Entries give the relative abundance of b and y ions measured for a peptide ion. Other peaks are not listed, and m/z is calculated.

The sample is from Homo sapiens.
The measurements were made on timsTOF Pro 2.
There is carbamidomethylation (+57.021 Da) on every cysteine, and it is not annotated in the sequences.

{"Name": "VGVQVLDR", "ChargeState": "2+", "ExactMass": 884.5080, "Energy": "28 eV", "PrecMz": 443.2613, "msms": {"786.447": [100, "y(7)"], "729.425": [20, "y(6)"], "630.357": [38, "y(5)"], "502.298": [37, "y(4)"], "403.230": [23, "y(3)"], "384.224": [30, "b(4)"]}}

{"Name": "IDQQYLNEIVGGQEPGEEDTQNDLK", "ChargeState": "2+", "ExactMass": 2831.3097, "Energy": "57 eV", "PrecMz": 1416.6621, "msms": {"1374.602": [68, "y(12)"], "1273.642": [71, "b(11)"], "1245.559": [34, "y(11)"], "1216.621": [21, "b(10)"], "1117.552": [47, "b(9)"], "1004.468": [100, "b(8)"], "761.383": [36, "b(6)"], "718.373": [34, "y(6)"], "648.299": [87, "b(5)"], "617.325": [72, "y(5)"]}}

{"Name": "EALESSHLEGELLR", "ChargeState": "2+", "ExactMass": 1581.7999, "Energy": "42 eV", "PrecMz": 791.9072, "msms": {"1269.643": [69, "y(11)"], "1182.527": [75, "b(11)"], "1140.601": [17, "y(10)"], "1053.569": [57, "y(9)"], "1053.485": [31, "b(10)"], "966.537": [20, "y(8)"], "867.421": [49, "b(8)"], "829.478": [25, "y(7)"], "754.337": [54, "b(7)"], "716.394": [100, "y(6)"], "617.278": [54, "b(6)"], "587.351": [88, "y(5)"], "530.246": [54, "b(5)"]}}

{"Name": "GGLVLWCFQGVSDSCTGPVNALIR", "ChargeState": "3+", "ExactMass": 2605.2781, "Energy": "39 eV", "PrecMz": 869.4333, "msms": {"1545.769": [17, "y(15)"], "1389.679": [27, "y(13)"], "1302.647": [39, "y(12)"], "1217.614": [31, "b(11)"], "1187.620": [21, "y(11)"], "1118.545": [32, "b(10)"], "1100.588": [33, "y(10)"], "1084.007": [40, "y(19) 2+"], "1061.524": [45, "b(9)"], "990.967": [43, "y(18) 2+"], "940.557": [54, "y(9)"], "933.465": [25, "b(8)"], "910.952": [33, "y(17) 2+"], "839.510": [100, "y(8)"], "837.417": [11, "y(16) 2+"], "786.397": [38, "b(7)"], "782.488": [67, "y(7)"], "695.343": [67, "y(13) 2+"], "685.436": [95, "y(6)"], "626.366": [74, "b(6)"], "594.314": [40, "y(11) 2+"], "586.367": [70, "y(5)"], "472.324": [32, "y(4)"], "440.287": [61, "b(5)"], "420.259": [23, "y(8) 2+"], "401.287": [43, "y(3)"], "391.748": [31, "y(7) 2+"], "288.203": [45, "y(2)"], "228.134": [43, "b(3)"]}}

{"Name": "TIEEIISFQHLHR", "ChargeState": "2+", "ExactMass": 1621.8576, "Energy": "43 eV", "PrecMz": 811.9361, "msms": {"1408.733": [46, "y(11)"], "1150.648": [53, "y(9)"], "1037.564": [46, "y(8)"], "924.480": [75, "y(7)"], "837.448": [43, "y(6)"], "699.392": [35, "b(6)"], "690.379": [39, "y(5)"], "586.308": [56, "b(5)"], "562.321": [46, "y(4)"], "473.224": [63, "b(4)"], "425.262": [100, "y(3)"], "344.182": [92, "b(3)"]}}

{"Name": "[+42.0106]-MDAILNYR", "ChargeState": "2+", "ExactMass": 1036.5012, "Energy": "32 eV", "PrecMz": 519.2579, "msms": {"864.457": [78, "y(7)"], "749.430": [30, "y(6)"], "678.393": [36, "y(5)"], "565.309": [100, "y(4)"], "452.225": [26, "y(3)"], "360.122": [35, "b(3)"], "289.085": [66, "b(2)"]}}

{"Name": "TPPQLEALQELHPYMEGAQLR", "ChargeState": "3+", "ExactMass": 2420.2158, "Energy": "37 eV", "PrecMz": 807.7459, "msms": {"1443.705": [18, "y(12)"], "1357.711": [26, "b(12)"], "1201.578": [20, "y(10)"], "1112.065": [40, "y(19) 2+"], "1064.519": [28, "y(9)"], "1063.539": [37, "y(18) 2+"], "999.509": [36, "y(17) 2+"], "967.467": [46, "y(8)"], "942.967": [100, "y(16) 2+"], "878.446": [50, "y(15) 2+"], "809.417": [98, "b(14) 2+"], "804.403": [26, "y(7)"], "679.359": [35, "b(12) 2+"], "673.363": [54, "y(6)"], "666.346": [43, "b(6)"], "544.320": [39, "y(5)"], "537.303": [27, "b(5)"], "532.763": [34, "y(9) 2+"], "424.219": [57, "b(4)"], "199.108": [59, "b(2)"]}}

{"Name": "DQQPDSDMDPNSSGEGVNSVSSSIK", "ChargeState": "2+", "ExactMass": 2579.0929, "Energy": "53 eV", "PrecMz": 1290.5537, "msms": {"1417.517": [6, "b(13)"], "1250.622": [46, "y(13)"], "1163.590": [55, "y(12)"], "1032.357": [51, "b(9)"], "977.526": [91, "y(10)"], "917.331": [55, "b(8)"], "584.231": [45, "b(5)"], "521.293": [100, "y(5)"], "372.151": [90, "b(3)"]}}

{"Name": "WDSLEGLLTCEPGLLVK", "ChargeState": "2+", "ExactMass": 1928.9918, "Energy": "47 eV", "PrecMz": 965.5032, "msms": {"1684.825": [29, "b(15)"], "1428.777": [8, "y(13)"], "1304.583": [49, "b(11)"], "1299.734": [12, "y(12)"], "1242.713": [10, "y(11)"], "1129.629": [100, "y(10)"], "1016.544": [38, "y(9)"], "1015.509": [29, "b(9)"], "915.497": [19, "y(8)"], "914.462": [27, "b(8)"], "801.378": [33, "b(7)"], "755.466": [21, "y(7)"], "688.294": [36, "b(6)"], "631.272": [36, "b(5)"], "626.424": [92, "y(6)"], "529.371": [36, "y(5)"], "502.230": [43, "b(4)"], "472.349": [32, "y(4)"], "389.146": [60, "b(3)"], "359.265": [32, "y(3)"], "302.114": [38, "b(2)"]}}

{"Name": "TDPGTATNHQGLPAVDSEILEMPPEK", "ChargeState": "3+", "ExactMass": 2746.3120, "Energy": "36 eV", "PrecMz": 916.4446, "msms": {"1460.713": [51, "b(15)"], "1287.614": [23, "y(11)"], "1266.126": [23, "y(24) 2+"], "1193.555": [52, "b(12)"], "1189.089": [78, "y(22) 2+"], "1139.536": [52, "b(22) 2+"], "1138.565": [45, "y(21) 2+"], "1074.016": [48, "b(21) 2+"], "1023.449": [15, "b(10)"], "956.512": [61, "y(8)"], "952.953": [13, "b(19) 2+"], "896.411": [65, "b(18) 2+"], "843.428": [73, "y(7)"], "834.432": [48, "y(15) 2+"], "831.890": [61, "b(17) 2+"], "788.374": [25, "b(16) 2+"], "777.890": [90, "y(14) 2+"], "758.332": [26, "b(8)"], "730.860": [60, "b(15) 2+"], "730.344": [74, "y(6)"], "601.301": [13, "y(5)"], "597.281": [40, "b(12) 2+"], "470.261": [100, "y(4)"]}}